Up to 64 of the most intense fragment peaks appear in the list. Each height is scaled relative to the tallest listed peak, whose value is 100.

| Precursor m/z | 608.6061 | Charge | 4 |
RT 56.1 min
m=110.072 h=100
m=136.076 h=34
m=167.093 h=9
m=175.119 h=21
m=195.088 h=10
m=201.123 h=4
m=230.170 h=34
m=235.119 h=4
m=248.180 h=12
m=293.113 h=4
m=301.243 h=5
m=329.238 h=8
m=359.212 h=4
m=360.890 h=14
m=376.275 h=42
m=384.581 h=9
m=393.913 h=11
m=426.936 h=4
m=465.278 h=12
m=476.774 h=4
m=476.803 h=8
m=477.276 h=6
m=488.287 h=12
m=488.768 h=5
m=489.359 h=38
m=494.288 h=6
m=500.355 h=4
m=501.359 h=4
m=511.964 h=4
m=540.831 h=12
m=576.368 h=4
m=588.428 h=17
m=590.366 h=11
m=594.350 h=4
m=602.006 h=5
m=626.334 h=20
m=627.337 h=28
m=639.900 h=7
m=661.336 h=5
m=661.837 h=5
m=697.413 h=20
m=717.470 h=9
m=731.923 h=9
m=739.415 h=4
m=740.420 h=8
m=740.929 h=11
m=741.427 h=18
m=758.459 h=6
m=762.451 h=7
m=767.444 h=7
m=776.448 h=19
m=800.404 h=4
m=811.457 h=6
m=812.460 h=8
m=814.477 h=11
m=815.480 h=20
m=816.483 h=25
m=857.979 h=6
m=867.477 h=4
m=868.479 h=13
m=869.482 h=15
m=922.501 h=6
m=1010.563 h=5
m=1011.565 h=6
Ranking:
- [TMT6plex]-EVHK[TMT6plex]QVVDSAYEVIK[TMT6plex] | 0.99
Mods: a TMT 6/10/11-plex tag on the N-terminus, a TMT 6/10/11-plex tag on K4 and a TMT 6/10/11-plex tag on K15 | Elemental formula: C102[13C]12H186N23[15N]3O31 | Precursor error: -5.7 ppm | Share of listed intensity explained: 59% | Cleavages seen: 12 of 14 | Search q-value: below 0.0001 | Precursor neutral mass: 2430.395 Da
Peak identities:
m=110.072 h=100 imm. H
m=136.076 h=34 imm. Y
m=167.093 h=9 ?
m=175.119 h=21 ?
m=195.088 h=10 ?
m=201.123 h=4 ?
m=230.170 h=34 whole tag
m=235.119 h=4 ?
m=248.180 h=12 ?
m=293.113 h=4 internal YE
m=301.243 h=5 ?
m=329.238 h=8 ?
m=359.212 h=4 b1
m=360.890 h=14 b5^3+
m=376.275 h=42 y1
m=384.581 h=9 ?
m=393.913 h=11 b6^3+
m=426.936 h=4 b7^3+
m=465.278 h=12 b8^3+
m=476.774 h=4 ?
m=476.803 h=8 b4^2+
m=477.276 h=6 ?
m=488.287 h=12 ?
m=488.768 h=5 ?
m=489.359 h=38 y2
m=494.288 h=6 b9^3+
m=500.355 h=4 ?
m=501.359 h=4 ?
m=511.964 h=4 ?
m=540.831 h=12 b5^2+
m=576.368 h=4 ?
m=588.428 h=17 y3
m=590.366 h=11 b6^2+
m=594.350 h=4 ?
m=602.006 h=5 ?
m=626.334 h=20 ?
m=627.337 h=28 ?
m=639.900 h=7 b7^2+
m=661.336 h=5 ?
m=661.837 h=5 ?
m=697.413 h=20 b8^2+
m=717.470 h=9 y4
m=731.923 h=9 b9-18^2+
m=739.415 h=4 ?
m=740.420 h=8 y11^2+
m=740.929 h=11 b9^2+
m=741.427 h=18 b9^2+ isotope
m=758.459 h=6 ?
m=762.451 h=7 ?
m=767.444 h=7 b10-18^2+
m=776.448 h=19 b10^2+
m=800.404 h=4 ?
m=811.457 h=6 ?
m=812.460 h=8 ?
m=814.477 h=11 ?
m=815.480 h=20 ?
m=816.483 h=25 ?
m=857.979 h=6 b11^2+
m=867.477 h=4 ?
m=868.479 h=13 ?
m=869.482 h=15 ?
m=922.501 h=6 b12^2+
m=1010.563 h=5 ?
m=1011.565 h=6 ?

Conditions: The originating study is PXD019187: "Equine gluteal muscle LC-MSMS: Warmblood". Taxonomy: Equus caballus. Conditions of this sample: strain: Warmblood; material: gluteus medius muscle; mixed groups: myofibrillar myopathy and control horses in one TMT10 set; extract: RIPA buffer protein extract, tryptic peptides. The proteins were cleaved with trypsin. Acquisition was done on Q Exactive HF.